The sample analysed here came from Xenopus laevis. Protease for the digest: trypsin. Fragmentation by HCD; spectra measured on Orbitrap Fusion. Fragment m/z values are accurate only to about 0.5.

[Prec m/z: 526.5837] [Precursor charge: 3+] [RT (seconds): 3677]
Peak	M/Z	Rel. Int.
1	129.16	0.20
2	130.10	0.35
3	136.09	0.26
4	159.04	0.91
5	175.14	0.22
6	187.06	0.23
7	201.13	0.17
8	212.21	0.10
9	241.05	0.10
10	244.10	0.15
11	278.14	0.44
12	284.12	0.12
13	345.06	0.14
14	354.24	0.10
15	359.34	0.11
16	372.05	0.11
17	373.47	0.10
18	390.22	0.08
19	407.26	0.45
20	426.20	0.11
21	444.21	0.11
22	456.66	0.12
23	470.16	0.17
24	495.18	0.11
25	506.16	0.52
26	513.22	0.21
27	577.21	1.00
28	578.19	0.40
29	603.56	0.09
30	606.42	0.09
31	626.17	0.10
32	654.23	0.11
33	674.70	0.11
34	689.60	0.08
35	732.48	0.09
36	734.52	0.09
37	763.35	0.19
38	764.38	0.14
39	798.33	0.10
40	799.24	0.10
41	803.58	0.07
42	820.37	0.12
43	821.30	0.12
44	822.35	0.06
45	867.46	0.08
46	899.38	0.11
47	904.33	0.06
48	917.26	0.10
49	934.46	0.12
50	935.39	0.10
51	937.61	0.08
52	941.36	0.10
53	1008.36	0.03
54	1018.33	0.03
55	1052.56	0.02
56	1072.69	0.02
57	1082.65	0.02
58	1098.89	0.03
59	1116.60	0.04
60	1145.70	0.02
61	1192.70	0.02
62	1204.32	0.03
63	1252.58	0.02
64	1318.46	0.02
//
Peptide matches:
1. QTDVSINGWAVECR [99%]
Modified residues: none
Chemical formula: C66H104N20O23S
Calculated mass: 1576.7304 Da
Cleavages seen: 11 of 13
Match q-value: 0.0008
Stretches of unproven order: Q1-T2, S5-I6
Peak assignments:
y5	577.21
immonium W	159.04
y4	506.16
y3	407.26
y2	278.14
y5 13C	578.19
y1	175.14
b5-H2O	513.22
y6	763.35
b3	345.06
y8	934.46
y7	820.37
b4	444.21
y12++	674.70
b4-H2O	426.20
b8-NH3	798.33
y3-NH3	390.22
y10-H2O	1116.60
b10	1072.69